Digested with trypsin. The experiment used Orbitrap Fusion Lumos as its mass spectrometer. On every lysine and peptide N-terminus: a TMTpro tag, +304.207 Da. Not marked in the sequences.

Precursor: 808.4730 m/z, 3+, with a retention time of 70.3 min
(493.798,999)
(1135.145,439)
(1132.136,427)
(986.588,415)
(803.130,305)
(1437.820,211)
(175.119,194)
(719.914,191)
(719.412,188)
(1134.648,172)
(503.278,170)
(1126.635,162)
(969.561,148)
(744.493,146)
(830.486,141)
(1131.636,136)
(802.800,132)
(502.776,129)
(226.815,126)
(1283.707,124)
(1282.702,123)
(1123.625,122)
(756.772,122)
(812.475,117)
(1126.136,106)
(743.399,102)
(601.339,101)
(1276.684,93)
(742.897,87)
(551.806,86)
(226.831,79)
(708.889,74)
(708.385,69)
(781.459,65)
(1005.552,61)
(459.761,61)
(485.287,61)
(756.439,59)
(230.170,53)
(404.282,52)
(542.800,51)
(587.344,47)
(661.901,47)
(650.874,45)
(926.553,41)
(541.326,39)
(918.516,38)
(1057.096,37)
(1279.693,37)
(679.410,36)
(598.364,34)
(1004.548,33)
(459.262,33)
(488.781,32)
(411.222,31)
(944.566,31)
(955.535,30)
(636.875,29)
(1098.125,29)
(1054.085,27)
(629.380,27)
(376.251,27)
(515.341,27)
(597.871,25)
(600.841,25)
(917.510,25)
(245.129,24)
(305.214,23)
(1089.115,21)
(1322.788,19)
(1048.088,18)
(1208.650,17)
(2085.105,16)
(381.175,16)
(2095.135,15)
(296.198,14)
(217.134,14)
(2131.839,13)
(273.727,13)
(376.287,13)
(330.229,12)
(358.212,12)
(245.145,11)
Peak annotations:
| m/z | ion |
|---|---|
| 175.119 | y1+ |
| 515.341 | y4+ |
| 629.380 | y5+ |
| 986.588 | y8+ |
| 493.798 | y8++ |
| 376.251 | b1+ |
| 541.326 | b5++ |
| 597.871 | b6++ |
| 1322.788 | b7+ |
| 661.901 | b7++ |
| 1437.820 | b8+ |
| 719.412 | b8++ |
| 969.561 | y8-NH3+ |
| 485.287 | y8-NH3++ |
| 542.800 | y9-NH3++ |
| 802.800 | p-NH3+++ |
| 358.212 | PFL internal |
| 305.214 | intact tag |
| 719.914 | b8++ M+1 |
| 803.130 | p-NH3+++ M+1 |
Suggested sequence: AKGQ[Deamidated]SLQDPFLNALRR
Confidence: 90%
Modifications: deamidation on Q4; Molecular formula: C95[13C]14H181N27[15N]4O30; Precursor mass error: +1.2 ppm; Bond coverage: 8 of 15; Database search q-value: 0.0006; Order not shown by the fragments: K2-S5, P9-L11, A13-R15